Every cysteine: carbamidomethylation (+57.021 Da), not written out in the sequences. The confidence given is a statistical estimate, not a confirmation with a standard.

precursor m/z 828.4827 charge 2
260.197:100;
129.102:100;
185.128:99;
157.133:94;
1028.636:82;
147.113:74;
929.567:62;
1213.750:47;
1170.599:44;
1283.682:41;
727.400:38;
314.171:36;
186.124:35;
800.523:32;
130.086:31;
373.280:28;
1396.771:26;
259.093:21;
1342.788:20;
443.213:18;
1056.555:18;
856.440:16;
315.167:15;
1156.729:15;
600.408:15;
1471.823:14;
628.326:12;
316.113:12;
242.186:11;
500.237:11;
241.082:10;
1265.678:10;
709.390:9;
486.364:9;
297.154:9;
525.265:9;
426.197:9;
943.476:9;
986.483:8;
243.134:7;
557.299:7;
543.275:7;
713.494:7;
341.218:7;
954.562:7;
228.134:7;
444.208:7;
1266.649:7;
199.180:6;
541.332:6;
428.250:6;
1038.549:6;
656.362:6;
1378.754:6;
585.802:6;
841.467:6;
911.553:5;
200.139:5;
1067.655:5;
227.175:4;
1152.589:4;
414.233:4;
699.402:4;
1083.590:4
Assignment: ALEEGKVESLNLIIK
How sure: 99%
Elemental formula: C74H130N18O24 | Calculated monoisotopic mass: 1654.9505 Da | Precursor mass error: +0.2 ppm | Matched intensity: 95% | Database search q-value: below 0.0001 | Stretches of unproven order: A1-L2
Peak identities:
147.113 y1
260.197 y2
373.280 y3
486.364 y4
600.408 y5
713.494 y6
800.523 y7
929.567 y8
1028.636 y9
1156.729 y10
1213.750 y11
1342.788 y12
1471.823 y13
185.128 b2
314.171 b3
443.213 b4
500.237 b5
628.326 b6
727.400 b7
856.440 b8
943.476 b9
1056.555 b10
1170.599 b11
585.802 b11(2+)
1283.682 b12
1396.771 b13
129.102 y1-H2O
130.086 y1-NH3
242.186 y2-H2O
911.553 y8-H2O
709.390 b7-H2O
1038.549 b10-H2O
1152.589 b11-H2O
1265.678 b12-H2O
1266.649 b12-NH3
1378.754 b13-H2O
157.133 a2
699.402 a7
186.124 int(GK)
199.180 int(LI-CO)
200.139 int(LN-CO)
227.175 int(LI)
228.134 int(LN)
241.082 int(EE-H2O)
243.134 int(LE)
259.093 int(EE)
297.154 int(EGK-H2O)
315.167 int(EGK)
316.113 int(EEG)
341.218 int(LNL)
414.233 int(EGKV)
428.250 int(SLNL)
444.208 int(EEGK)

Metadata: Material from Microbacterium sp. was analysed. Conditions of this sample: strain: HG3. Digested with trypsin. Acquisition was done on Q Exactive HF.